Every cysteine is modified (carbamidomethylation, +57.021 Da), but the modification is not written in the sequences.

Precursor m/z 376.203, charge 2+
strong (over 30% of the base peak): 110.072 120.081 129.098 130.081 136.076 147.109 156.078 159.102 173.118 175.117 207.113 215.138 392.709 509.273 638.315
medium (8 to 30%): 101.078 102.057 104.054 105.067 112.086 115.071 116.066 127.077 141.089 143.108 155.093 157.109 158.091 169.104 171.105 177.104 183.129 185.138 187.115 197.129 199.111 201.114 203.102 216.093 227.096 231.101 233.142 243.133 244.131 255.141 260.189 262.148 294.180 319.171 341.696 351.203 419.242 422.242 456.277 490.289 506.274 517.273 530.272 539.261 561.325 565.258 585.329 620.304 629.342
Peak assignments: y2 294.180; y3 351.203; y4 422.242; y5 509.273; y5 2+ 255.141; y6 638.315; b2 243.133; y6-H2O 620.304; a2 215.138; F immonium 120.081
Top hit: IESAGFK
Match confidence: 98%
Next best: -
Modified residues: none; Formula: C34H54N8O11; Theoretical neutral mass: 750.3912 Da; Matched intensity: 21%; Bond coverage: 5 of 6; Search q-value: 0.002; Protein match: Calpain-1 catalytic subunit (CAPN1, P07384); Position in protein: 644-650; Protein's organism: Homo sapiens; Neutral mass: 750.391 Da; Termini: one end was not made by the enzyme; Order taken from the database: F6-K7

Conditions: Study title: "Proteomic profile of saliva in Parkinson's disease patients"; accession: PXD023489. organism=Homo sapiens. Sample conditions: material: saliva. Proteins were subjected to digestion with trypsin. Acquired on Q Exactive.